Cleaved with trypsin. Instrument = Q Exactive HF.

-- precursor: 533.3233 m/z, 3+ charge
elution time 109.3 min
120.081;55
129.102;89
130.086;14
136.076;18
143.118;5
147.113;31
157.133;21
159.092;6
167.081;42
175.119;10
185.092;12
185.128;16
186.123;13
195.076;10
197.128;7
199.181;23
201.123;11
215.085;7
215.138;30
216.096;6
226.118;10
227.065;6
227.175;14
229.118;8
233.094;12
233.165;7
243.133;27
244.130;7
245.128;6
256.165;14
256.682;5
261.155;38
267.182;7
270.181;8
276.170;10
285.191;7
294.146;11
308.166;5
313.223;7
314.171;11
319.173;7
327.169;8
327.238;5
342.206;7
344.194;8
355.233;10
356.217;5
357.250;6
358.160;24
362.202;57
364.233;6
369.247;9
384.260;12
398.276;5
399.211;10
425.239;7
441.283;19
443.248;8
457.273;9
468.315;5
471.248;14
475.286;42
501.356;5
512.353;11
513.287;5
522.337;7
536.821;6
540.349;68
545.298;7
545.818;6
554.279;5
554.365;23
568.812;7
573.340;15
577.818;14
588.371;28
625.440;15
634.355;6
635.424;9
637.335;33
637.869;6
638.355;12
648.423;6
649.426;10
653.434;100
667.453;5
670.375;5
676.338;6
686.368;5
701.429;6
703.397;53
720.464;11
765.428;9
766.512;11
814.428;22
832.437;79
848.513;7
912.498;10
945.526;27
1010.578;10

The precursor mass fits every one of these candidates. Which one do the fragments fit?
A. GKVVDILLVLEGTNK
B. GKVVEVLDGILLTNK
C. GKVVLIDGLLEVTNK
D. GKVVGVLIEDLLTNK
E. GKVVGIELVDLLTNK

D fits best. Matches among the b and y ions: 6 for A, 9 for B, 7 for C, 16 for D and 13 for E.

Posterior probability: 0.99
Assignments: y1 147.113; y2 261.155; y3 362.202; y4 475.286; y5 588.371; y6 703.397; y7 832.437; y8 945.526; b2 186.123; b3 285.191; b4 384.260; b5 441.283; b6 540.349; b7 653.434; b8 766.512; b10 1010.578; y1-H2O 129.102; y1-NH3 130.086; y2-NH3 244.130; y3-H2O 344.194; y4-H2O 457.273; y6-NH3 686.368; y7-H2O 814.428; b3-H2O 267.182; b6-H2O 522.337; b7-H2O 635.424; a6 512.353; a7 625.440; int(LT-H2O) 197.128; int(LI-CO) 199.181; int(DL-CO) 201.123; int(LT) 215.138; int(TN) 216.096; int(LI) 227.175; int(DL) 229.118; int(IE) 243.133; int(VVG) 256.165; int(GVL) 270.181; int(KVV) 327.238; int(VVGV) 355.233; int(LIE) 356.217; int(IED) 358.160; int(VGVL) 369.247; int(DLLT) 443.248